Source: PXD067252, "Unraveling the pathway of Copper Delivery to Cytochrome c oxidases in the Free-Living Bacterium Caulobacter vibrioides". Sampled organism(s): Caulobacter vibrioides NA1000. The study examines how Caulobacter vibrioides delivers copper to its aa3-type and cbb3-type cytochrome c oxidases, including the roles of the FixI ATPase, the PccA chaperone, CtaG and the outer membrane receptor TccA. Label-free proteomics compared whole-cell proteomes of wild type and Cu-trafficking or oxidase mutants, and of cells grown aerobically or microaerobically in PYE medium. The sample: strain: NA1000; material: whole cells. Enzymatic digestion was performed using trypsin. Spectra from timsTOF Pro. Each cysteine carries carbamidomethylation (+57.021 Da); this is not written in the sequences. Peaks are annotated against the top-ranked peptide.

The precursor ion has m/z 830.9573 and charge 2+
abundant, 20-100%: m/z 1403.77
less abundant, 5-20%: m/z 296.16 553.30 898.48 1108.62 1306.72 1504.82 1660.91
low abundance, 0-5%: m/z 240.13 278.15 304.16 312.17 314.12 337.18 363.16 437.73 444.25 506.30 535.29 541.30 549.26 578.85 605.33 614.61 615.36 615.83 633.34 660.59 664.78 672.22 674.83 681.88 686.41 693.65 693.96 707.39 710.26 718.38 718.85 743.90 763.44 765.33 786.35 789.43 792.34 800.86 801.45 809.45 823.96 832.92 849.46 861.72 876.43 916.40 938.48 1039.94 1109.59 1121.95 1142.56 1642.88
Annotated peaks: y5 at 615.36, y6 +A at 686.41, y8 +PD at 898.48, y10 +PL at 1108.62, y11 2+ +T at 605.33, y12 +P at 1306.72, y13 +P at 1403.77, y14 +T at 1504.82, b6 at 553.30, b8 +PL at 763.44, b3-H2O at 240.13, b6-H2O at 535.29, precursor at 1660.91, PPTPL internal at 506.30
Proposed peptides:
#1 GVTPPTPLPDAPPFVR 99%
PTMs: none
Formula: C78H121N19O21
Mass error: +1.0 ppm
Explained intensity: 72%
Protein: Chemotaxis protein cheW (CCNA_03120, A0A0H3CCB8)
Location: 37-52
Taxon: Caulobacter vibrioides